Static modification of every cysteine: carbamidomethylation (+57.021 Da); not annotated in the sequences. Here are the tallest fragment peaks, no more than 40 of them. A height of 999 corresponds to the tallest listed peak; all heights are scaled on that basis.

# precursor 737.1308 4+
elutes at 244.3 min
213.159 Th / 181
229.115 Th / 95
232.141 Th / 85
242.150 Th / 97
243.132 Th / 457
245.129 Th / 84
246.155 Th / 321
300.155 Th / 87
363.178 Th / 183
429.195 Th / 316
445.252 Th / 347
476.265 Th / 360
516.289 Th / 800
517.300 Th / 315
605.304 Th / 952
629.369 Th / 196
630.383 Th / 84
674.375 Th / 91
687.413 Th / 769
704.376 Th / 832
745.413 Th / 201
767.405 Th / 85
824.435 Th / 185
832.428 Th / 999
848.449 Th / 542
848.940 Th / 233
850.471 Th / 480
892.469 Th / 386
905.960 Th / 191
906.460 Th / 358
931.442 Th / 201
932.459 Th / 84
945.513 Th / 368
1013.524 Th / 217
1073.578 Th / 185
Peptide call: GELEITDLNNLYLQQQQLQVEIMGR, 90%
Modifications: none
Molecular formula: C127H209N35O43S
Theoretical neutral mass: 2944.4964 Da
Mass error: -0.8 ppm
Share of listed intensity explained: 38%
Backbone bonds with an ion: 10 of 24
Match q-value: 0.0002
Order taken from the database: G1-L3, I5-Q16, G24-R25
Peak assignments:
832.428  y7
605.304  y5
704.376  y6
945.513  y8
476.265  y4
429.195  b4
1073.578  y9
363.178  y3
300.155  b3
232.141  y2

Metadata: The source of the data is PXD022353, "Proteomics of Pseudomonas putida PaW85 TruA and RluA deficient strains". Sample: Pseudomonas putida KT2440. Conditions of this sample: strain: PaW85 (KT2440 isogenic); material: whole cells; genotype: rluA deletion; medium: M9 glucose + casamino acids; time: mid-log phase. The enzyme used for digestion was trypsin. The mass spectrometer used for acquisition was LTQ Orbitrap XL.